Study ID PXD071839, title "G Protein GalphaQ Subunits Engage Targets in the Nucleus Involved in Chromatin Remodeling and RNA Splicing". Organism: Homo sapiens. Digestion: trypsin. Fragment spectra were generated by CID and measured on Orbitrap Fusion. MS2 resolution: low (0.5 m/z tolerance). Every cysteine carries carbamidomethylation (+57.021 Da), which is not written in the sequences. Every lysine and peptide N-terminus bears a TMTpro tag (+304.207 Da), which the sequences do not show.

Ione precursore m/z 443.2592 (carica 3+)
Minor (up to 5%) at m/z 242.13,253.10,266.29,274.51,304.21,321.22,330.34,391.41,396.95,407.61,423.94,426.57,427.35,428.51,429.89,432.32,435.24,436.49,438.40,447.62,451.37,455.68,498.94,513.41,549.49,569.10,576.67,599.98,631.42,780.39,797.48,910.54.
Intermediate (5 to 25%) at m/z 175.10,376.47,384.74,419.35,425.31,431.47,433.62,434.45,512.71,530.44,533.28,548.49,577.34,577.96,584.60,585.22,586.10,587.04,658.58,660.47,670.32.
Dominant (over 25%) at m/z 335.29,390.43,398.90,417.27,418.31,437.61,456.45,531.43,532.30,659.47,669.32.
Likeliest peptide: LLQHDLER (99%)
Modified residues: only the fixed ones; Formula: C52[13C]7H99N15[15N]2O17; Precursor error: -1.7 ppm; Explained intensity: 73%; Bond coverage: 7 of 7; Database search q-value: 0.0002; Species: Homo sapiens; Neutral mass: 1326.756 Da
Fragment annotation: 175.10 (y1 +R); 304.21 (y2 +E); 417.27 (y3 +L); 532.30 (y4 +D); 669.32 (y5 +H); 335.29 (y5^2); 797.48 (y6 +Q); 910.54 (y7 +L); 418.31 (b1 +L); 531.43 (b2 +L); 659.47 (b3 +Q); 398.90 (b4^2 +H); 456.45 (b5^2 +D); 512.71 (b6^2 +L); 577.34 (b7^2 +E); 780.39 (y6-17); 631.42 (a3); 437.61 (parent-18^3); 419.35 (b1+i); 533.28 (y4+i); 660.47 (b3+i); 670.32 (y5+i)